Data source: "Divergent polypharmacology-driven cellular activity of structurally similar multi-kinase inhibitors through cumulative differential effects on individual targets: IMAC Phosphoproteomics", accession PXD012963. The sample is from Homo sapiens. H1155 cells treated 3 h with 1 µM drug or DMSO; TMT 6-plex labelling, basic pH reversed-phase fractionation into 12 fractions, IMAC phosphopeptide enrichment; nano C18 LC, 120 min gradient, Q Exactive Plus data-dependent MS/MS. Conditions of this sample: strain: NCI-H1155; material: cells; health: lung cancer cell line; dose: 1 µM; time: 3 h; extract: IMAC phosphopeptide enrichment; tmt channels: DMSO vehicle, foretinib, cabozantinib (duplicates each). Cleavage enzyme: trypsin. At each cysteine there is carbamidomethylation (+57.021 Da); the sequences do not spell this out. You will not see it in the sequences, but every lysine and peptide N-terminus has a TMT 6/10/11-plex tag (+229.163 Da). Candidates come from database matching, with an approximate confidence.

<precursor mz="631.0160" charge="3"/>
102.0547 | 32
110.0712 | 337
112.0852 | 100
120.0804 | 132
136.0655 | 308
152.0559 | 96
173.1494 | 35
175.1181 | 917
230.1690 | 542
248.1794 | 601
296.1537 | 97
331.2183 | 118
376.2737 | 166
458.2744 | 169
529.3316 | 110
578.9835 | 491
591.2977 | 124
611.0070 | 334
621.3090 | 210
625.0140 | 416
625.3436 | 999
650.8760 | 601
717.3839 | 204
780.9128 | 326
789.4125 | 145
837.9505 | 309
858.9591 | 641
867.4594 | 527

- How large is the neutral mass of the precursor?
  1890.026 Da, i.e. (m/z − 1.00728) × 3.

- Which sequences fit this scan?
  1) IDKLEQDMERR (good, 95%)

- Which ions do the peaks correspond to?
  Imm-E at 102.0547, Imm-R-NH3 at 112.0852, y1 at 175.1181, tag ion at 230.1690, y4 2+ at 296.1537, y2 at 331.2183, b2 at 458.2744, b5 2+ at 529.3316, y4 at 591.2977, precursor-H2O 3+ at 625.0140, precursor-NH3 3+ at 625.3436, b7 2+ at 650.8760, y9 2+ at 717.3839, b9 2+ at 780.9128, b10 2+ at 858.9591

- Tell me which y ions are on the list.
  y1, y2, y4 and y9.

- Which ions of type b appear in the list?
  b2, b5, b7, b9 and b10.

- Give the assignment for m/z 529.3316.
  The identity of the m/z 529.3316 peak is b5 2+: the first 5 residues (IDKLE), charge 2+.

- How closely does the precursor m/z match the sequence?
  The computed m/z is 631.0206; the error is therefore -7.2 ppm.